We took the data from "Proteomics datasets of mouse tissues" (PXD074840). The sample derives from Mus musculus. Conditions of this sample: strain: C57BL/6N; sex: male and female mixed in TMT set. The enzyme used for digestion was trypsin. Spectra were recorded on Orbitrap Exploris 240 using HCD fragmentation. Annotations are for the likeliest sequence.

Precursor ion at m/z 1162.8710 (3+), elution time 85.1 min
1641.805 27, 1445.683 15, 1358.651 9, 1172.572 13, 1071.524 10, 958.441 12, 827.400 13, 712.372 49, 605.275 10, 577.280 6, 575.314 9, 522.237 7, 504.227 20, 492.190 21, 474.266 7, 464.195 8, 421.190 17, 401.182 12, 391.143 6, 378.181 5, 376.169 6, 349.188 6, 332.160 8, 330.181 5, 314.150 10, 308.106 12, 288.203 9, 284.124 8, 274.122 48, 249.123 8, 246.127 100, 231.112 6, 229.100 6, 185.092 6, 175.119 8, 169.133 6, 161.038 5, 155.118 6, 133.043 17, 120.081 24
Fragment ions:
175.119: y1 +R
288.203: y2 +L
474.266: y4 +GE
575.314: y5 +T
712.372: y6 +H
827.400: y7 +D
958.441: y8 +M
1071.524: y9 +L
1172.572: y10 +T
1358.651: y11 +W
1445.683: y12 +S
1641.805: y14 +PV
274.122: b2 +C[Carbamidomethyl]I
421.190: b3 +F
522.237: b4 +T
504.227: b4-H2O
133.043: a1
246.127: a2
185.092: internal PS
231.112: internal FT-H2O
249.123: internal FT
284.124: internal GPE
308.106: internal FC[Carbamidomethyl]
314.150: internal FPS-H2O
332.160: internal FPS
492.190: internal PSFC[Carbamidomethyl]
605.275: internal PSFC[Carbamidomethyl]I
120.081: Imm-F
Peptide: C[Carbamidomethyl]IFTFPSFC[Carbamidomethyl]IMGPEGTPVSWTLMDHTGELR
Posterior probability: 99%
Mods: carbamidomethylation on C1 and carbamidomethylation on C9 | Chemical formula: C156H232N38O45S4 | Monoisotopic mass: 3485.5917 Da | Mass error: -0.1 ppm | Intensity explained: 87% | Bond coverage: 15 of 29 | Protein match: Glycine N-acyltransferase-like protein Keg1 (Keg1, Q9DCY0) | Taxon: Mus musculus